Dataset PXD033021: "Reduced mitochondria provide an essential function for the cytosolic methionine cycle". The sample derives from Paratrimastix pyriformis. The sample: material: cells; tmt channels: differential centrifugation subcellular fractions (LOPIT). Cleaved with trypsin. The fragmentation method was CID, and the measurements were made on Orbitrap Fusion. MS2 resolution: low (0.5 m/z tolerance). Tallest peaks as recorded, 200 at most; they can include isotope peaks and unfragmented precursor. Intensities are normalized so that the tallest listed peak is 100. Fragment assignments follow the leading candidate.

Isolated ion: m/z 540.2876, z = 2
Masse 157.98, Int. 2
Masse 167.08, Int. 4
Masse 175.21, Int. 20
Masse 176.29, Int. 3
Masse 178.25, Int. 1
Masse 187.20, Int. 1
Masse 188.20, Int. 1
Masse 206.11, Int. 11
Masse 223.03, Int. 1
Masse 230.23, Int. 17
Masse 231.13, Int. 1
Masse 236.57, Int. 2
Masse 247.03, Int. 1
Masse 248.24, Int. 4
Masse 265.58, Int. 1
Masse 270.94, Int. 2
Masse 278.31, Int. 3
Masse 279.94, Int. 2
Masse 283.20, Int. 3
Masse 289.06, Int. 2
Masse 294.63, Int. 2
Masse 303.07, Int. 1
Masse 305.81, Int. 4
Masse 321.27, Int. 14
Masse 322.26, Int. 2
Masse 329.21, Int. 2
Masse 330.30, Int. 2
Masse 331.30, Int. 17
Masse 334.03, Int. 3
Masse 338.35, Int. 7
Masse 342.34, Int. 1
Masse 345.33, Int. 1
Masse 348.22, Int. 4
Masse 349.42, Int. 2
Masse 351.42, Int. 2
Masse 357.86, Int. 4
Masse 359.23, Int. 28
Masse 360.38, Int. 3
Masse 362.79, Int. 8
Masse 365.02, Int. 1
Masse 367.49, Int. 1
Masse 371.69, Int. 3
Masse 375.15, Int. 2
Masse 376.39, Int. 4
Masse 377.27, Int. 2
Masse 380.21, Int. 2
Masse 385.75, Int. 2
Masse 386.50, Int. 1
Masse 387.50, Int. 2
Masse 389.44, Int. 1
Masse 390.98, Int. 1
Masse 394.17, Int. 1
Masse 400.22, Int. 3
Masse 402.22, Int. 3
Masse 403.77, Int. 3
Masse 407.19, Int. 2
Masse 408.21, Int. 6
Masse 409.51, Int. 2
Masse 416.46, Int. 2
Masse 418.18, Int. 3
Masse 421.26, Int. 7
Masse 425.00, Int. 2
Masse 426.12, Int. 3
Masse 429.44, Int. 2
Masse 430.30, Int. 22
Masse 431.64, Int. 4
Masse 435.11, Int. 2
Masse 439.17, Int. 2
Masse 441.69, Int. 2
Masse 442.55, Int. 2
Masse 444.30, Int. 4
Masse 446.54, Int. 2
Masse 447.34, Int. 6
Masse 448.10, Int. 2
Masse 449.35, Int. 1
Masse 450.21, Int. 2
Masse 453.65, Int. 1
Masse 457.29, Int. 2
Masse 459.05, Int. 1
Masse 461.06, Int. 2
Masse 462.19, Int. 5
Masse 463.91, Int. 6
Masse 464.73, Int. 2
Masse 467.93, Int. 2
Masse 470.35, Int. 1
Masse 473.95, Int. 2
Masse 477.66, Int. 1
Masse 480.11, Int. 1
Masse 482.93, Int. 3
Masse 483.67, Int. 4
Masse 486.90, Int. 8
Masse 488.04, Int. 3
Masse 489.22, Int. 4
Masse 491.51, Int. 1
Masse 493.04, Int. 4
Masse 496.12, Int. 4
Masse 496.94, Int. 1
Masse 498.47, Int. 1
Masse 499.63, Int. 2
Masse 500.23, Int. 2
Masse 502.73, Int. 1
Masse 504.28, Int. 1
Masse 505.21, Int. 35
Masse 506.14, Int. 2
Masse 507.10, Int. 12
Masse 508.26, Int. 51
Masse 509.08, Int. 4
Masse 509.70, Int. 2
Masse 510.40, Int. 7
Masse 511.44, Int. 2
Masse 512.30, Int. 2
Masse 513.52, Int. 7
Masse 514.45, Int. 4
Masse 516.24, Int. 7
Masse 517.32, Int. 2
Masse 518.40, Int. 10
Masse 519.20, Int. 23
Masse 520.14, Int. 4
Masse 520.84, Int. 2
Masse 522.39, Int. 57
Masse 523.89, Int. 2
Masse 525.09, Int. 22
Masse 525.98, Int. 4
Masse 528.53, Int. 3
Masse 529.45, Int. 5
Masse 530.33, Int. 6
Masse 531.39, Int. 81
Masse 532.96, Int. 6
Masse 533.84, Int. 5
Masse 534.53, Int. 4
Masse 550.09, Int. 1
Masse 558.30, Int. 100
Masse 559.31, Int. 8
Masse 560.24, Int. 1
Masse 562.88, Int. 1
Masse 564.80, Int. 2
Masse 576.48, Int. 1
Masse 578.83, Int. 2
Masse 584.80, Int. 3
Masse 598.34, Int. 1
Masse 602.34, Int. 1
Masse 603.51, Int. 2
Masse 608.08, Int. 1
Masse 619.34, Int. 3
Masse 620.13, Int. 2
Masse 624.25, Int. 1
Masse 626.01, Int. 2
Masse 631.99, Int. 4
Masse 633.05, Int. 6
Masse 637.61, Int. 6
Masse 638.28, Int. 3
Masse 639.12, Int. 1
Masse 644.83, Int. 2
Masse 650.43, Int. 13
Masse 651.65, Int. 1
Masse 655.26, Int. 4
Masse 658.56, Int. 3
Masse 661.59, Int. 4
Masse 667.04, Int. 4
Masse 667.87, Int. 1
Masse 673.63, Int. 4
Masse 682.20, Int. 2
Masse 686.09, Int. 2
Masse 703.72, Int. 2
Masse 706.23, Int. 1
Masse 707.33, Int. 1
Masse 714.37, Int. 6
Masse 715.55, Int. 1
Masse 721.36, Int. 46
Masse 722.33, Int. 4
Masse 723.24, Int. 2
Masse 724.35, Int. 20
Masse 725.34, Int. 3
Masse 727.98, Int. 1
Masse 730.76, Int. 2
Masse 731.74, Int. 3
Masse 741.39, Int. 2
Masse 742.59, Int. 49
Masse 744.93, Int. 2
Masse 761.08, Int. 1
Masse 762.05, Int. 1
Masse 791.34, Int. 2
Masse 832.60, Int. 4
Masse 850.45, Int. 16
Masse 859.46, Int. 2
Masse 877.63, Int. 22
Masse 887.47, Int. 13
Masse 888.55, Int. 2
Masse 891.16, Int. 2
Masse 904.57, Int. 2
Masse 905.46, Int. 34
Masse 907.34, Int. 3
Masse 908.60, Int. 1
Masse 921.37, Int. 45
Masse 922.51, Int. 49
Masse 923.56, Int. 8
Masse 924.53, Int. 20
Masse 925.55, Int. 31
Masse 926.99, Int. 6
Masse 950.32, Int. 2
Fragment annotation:
y1 175.21
y2 338.35
y4 522.39
y5 650.43
y6 721.36
b1 359.23
b2 430.30
b3 558.30
b5 742.59
b6 905.46
y2-NH3 321.27
b5-H2O 724.35
b6-H2O 887.47
a1 331.30
a3 530.33
parent-H2O^2 531.39
b1 iso1 360.38
b3 iso1 559.31
y6 iso1 722.33
Candidates, best first: {"[TMT6plex]-EAQPSYR": "almost certain"}
Monoisotopic mass: 1078.5610 Da
Error: -0.3 ppm
Share of listed intensity explained: 41%
Bond coverage: 5 of 6
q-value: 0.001
Measured neutral mass: 1078.561 Da